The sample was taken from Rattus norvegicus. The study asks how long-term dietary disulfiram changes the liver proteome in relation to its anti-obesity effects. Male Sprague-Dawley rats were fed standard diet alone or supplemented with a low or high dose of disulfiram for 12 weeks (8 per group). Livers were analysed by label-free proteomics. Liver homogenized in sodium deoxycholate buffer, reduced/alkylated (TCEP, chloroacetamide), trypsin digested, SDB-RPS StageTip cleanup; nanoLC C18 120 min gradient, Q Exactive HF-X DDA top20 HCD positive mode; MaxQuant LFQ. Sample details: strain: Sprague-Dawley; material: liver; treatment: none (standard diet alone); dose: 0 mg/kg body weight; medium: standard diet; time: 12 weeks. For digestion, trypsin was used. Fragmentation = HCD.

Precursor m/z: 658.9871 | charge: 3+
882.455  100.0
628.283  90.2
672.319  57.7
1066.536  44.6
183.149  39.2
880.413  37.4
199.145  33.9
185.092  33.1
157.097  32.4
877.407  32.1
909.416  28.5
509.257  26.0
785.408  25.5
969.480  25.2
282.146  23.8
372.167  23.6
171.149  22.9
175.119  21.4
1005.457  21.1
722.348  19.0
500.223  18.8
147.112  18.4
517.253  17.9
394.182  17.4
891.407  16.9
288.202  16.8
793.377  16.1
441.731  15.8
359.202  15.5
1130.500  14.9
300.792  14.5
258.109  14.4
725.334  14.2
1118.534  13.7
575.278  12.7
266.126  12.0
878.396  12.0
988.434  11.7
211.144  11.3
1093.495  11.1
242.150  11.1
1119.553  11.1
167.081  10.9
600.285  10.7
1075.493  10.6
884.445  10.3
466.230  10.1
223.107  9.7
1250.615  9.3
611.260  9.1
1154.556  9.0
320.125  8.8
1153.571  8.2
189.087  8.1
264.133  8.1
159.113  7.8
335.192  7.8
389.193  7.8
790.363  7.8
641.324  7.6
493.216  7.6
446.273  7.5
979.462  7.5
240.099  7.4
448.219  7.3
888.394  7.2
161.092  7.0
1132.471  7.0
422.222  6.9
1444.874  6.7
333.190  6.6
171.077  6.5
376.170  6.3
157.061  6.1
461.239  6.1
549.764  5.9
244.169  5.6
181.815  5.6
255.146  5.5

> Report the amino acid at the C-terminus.
Lysine (K).

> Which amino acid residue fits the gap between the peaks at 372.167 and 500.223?
For a gap of 128.056, the match is glutamine (Q), with residue mass 128.059.

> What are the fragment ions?
- 882.455: y8
- 628.283: b5
- 672.319: y6
- 1066.536: y10
- 183.149: PI-CO internal
- 185.092: PS internal
- 157.097: PS-CO internal
- 909.416: b8
- 509.257: y5
- 785.408: y7
- 969.480: y9
- 282.146: PPS internal
- 372.167: b3
- 500.223: b4
- 147.112: y1
- 394.182: HQQ internal
- 891.407: b8-H2O
- 441.731: y8²⁺
- 725.334: b6
- 266.126: HQ internal
- 211.144: PI internal
- 1093.495: b10
- 167.081: PS-H2O internal
- 600.285: a5
- 1075.493: b10-H2O
- 466.230: PPSPS internal
- 1250.615: y12
- 611.260: b5-NH3
- 1153.571: y11
- 189.087: ST internal
- 264.133: PPS-H2O internal
- 335.192: y3
- 161.092: ST-CO internal
- 422.222: y4
- 171.077: ST-H2O internal
- 461.239: SPIY internal

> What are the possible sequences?
  YAHQQPPSPSPIYSSSTK [90%]
Another precursor seems to contribute: VVIQSNDDIASR/2 at m/z 658.84, with y1 175.119, b2 199.145, y4 446.273, y7 790.363, y9 1005.457, y10 1118.534